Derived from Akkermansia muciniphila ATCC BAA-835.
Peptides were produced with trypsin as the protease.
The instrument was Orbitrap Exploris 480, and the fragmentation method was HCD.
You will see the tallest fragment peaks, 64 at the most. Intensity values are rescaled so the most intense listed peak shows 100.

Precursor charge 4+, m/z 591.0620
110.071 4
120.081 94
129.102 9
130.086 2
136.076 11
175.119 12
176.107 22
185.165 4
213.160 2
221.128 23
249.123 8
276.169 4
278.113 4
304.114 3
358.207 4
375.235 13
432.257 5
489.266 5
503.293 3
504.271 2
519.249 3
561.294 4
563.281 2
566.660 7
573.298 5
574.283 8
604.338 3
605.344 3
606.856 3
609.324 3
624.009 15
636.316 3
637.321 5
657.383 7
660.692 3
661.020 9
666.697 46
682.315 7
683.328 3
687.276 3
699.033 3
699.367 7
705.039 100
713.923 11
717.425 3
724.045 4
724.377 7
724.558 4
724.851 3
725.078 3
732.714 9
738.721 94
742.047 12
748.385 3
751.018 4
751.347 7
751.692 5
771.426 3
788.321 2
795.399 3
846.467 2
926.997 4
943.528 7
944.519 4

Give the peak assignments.
120.081 -> immonium F; 175.119 -> y1; 221.128 -> a2; 249.123 -> b2; 432.257 -> y4; 503.293 -> y5; 566.660 -> y15³⁺; 604.338 -> y6; 606.856 -> y11²⁺; 624.009 -> y17³⁺; 657.383 -> y12²⁺; 666.697 -> y18³⁺; 705.039 -> y19³⁺; 713.923 -> y13²⁺; 717.425 -> y7; 738.721 -> y20³⁺; 846.467 -> y8; 926.997 -> y17-NH3²⁺; 943.528 -> y9

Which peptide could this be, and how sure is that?
FTDQGDRDITIRPELTASLGR
Est. probability: 99%

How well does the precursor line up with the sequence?
From the calculated m/z, 591.0594, an error of +4.4 ppm follows.